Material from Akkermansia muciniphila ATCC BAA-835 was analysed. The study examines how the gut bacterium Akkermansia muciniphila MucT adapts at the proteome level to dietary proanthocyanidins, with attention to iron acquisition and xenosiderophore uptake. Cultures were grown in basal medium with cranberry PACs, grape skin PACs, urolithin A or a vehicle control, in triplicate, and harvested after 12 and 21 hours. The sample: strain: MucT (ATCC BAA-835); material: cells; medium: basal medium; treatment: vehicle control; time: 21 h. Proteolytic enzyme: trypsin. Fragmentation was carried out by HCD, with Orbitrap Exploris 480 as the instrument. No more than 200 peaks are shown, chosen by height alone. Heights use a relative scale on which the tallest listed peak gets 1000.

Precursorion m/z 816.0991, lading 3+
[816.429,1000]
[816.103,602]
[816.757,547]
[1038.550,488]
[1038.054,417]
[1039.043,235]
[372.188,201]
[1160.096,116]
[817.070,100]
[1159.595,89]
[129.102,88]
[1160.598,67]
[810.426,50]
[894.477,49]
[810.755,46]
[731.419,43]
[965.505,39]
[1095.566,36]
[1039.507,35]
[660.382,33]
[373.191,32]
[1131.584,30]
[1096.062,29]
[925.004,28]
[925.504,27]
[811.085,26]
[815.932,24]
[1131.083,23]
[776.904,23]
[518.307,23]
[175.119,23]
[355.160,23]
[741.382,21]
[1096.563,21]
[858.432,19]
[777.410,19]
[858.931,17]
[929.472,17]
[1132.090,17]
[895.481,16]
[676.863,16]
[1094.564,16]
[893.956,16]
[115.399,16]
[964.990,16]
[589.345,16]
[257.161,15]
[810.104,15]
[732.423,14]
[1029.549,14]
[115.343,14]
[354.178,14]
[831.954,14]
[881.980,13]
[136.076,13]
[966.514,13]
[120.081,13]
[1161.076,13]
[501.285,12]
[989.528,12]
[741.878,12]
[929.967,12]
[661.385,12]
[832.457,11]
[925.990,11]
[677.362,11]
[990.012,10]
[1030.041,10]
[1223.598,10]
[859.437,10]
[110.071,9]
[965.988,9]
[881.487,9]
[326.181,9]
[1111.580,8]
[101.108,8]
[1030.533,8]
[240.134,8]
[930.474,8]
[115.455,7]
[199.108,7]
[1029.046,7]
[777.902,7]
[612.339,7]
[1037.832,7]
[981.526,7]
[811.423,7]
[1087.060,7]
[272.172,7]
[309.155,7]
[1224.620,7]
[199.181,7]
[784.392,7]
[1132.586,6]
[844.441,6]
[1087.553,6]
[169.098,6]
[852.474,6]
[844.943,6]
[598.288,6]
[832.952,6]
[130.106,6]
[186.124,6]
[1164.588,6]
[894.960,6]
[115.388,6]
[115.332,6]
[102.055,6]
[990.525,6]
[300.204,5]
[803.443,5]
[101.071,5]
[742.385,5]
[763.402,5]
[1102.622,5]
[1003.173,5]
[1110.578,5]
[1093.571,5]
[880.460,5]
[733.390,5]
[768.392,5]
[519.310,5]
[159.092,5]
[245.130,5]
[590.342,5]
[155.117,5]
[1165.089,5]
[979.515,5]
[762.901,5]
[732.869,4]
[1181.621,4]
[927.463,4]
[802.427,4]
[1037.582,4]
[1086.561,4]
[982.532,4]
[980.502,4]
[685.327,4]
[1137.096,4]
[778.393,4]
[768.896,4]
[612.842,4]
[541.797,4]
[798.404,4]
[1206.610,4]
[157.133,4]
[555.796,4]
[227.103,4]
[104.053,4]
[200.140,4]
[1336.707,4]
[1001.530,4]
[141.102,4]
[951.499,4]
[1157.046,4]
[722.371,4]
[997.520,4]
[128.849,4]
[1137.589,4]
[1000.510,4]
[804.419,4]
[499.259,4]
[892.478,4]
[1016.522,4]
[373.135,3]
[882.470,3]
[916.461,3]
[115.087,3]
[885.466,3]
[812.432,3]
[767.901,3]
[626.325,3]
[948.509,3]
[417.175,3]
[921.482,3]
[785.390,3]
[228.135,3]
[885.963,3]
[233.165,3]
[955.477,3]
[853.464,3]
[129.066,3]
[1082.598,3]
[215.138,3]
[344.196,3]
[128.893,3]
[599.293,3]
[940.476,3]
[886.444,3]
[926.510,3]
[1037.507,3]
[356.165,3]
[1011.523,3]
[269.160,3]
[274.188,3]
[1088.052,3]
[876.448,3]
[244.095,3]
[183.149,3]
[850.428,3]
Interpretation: KGADPESVGRLLEEAYAAAPFVR
Match confidence: 0.99
Competing matches: none in contention
Molecular formula: C109H172N30O34
Precursor mass error: +4.2 ppm
Matched intensity: 49%
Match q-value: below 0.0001
Protein: N-acetyl-gamma-glutamyl-phosphate reductase (argC, B2UKZ6)
Protein's organism: Akkermansia muciniphila
Observed mass: 2445.275 Da
Order not shown by the fragments: P20-F21
Ions assigned: 101.071 = int. GA-CO; 101.108 = a1; 102.055 = imm(E); 120.081 = b3-H2O^2; 129.066 = int. GA; 136.076 = imm(Y); 169.098 = b2-NH3; 175.119 = y1; 186.124 = b2; 199.108 = int. PE-CO; 227.103 = int. PE; 240.134 = b3-NH3; 244.095 = int. GAD; 245.130 = int. PF; 257.161 = b3; 274.188 = y2; 344.196 = a4; 354.178 = b4-H2O; 355.160 = b4-NH3; 356.165 = b4-NH3 iso1; 372.188 = b4; 373.191 = b4 iso1; 499.259 = b10^2; 501.285 = y4-NH3; 518.307 = y4; 519.310 = y4 iso1; 555.796 = b11^2; 589.345 = y5; 598.288 = b6; 599.293 = b6 iso1; 612.339 = b12^2; 612.842 = b12^2 iso1; 626.325 = int. PESVGR; 660.382 = y6; 661.385 = y6 iso1; 676.863 = b13^2; 677.362 = b13^2 iso1; 731.419 = y7; 732.423 = y7 iso1; 732.869 = b14-NH3^2; 741.382 = b14^2; 741.878 = b14^2 iso1; 742.385 = b14^2 iso2; 767.901 = b15-H2O^2; 768.392 = b15-NH3^2; 768.896 = b15-NH3^2 iso1; 776.904 = b15^2; 777.410 = b15^2 iso1; 784.392 = b8; 785.390 = b8 iso1; 803.443 = y14^2; 810.426 = prec-NH3^3; 810.755 = prec-NH3^3 iso1; 811.085 = prec-NH3^3 iso2; 811.423 = prec-NH3^3 iso3; 831.954 = y15^2; 832.457 = y15^2 iso1; 832.952 = y15^2 iso2; 858.432 = b16^2; 858.931 = b16^2 iso1; 859.437 = b16^2 iso2; 881.487 = y16^2; 893.956 = b17^2; 894.477 = y8; 895.481 = y8 iso1; 925.004 = y17^2; 925.504 = y17^2 iso1; 929.472 = b18^2; 929.967 = b18^2 iso1; 930.474 = b18^2 iso2; 964.990 = b19^2; 989.528 = y18^2; 1029.046 = y19-H2O^2; 1029.549 = y19-NH3^2; 1038.054 = y19^2; 1038.550 = y19^2 iso1; 1039.043 = y19^2 iso2; 1082.598 = a11; 1086.561 = y20-H2O^2; 1087.060 = b21^2; 1087.553 = b21^2 iso1; 1088.052 = b21^2 iso2; 1093.571 = b11-NH3; 1094.564 = y10; 1095.566 = y20^2; 1096.062 = y20^2 iso1; 1096.563 = y20^2 iso2; 1110.578 = b11; 1131.083 = y21^2; 1131.584 = y21^2 iso1; 1132.090 = y21^2 iso2; 1132.586 = y21^2 iso3; 1159.595 = y22^2; 1160.096 = y22^2 iso1; 1160.598 = y22^2 iso2; 1223.598 = y11; 1336.707 = y12